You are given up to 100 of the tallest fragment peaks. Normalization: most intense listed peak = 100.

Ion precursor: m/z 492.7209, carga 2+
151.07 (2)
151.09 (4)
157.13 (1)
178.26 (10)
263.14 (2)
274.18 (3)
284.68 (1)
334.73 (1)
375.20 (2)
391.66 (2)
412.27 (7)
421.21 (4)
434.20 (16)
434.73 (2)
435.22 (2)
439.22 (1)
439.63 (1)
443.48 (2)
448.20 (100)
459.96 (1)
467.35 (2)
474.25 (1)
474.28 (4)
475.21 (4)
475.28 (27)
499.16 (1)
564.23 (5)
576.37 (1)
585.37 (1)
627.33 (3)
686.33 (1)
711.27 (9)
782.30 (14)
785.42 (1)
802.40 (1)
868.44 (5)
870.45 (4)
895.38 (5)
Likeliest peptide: YEEAAM[Oxidation]AIA
Assignment confidence: 99%
Other candidates: none in contention
Modified residues: oxidation on M6
Monoisotopic mass: 983.4270 Da
Mass error: +0.3 ppm
Bonds covered: 4 of 8
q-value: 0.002
Organism: Homo sapiens
Residues the ladder does not order: Y1-A5
Marked peaks: 782.30 is b7, 711.27 is b6, 895.38 is b8, 564.23 is b5, 421.21 is y4, 274.18 is y3

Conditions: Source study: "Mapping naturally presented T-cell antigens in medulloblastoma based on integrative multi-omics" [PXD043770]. Organism(s): Homo sapiens. Sample conditions: material: brain tumor tissue; clinical group: medulloblastoma; extract: HLA class I immunoprecipitation (W6/32). No protease digestion was performed before the peptides were measured. Instrument: Orbitrap Fusion Lumos (fragmentation by CID).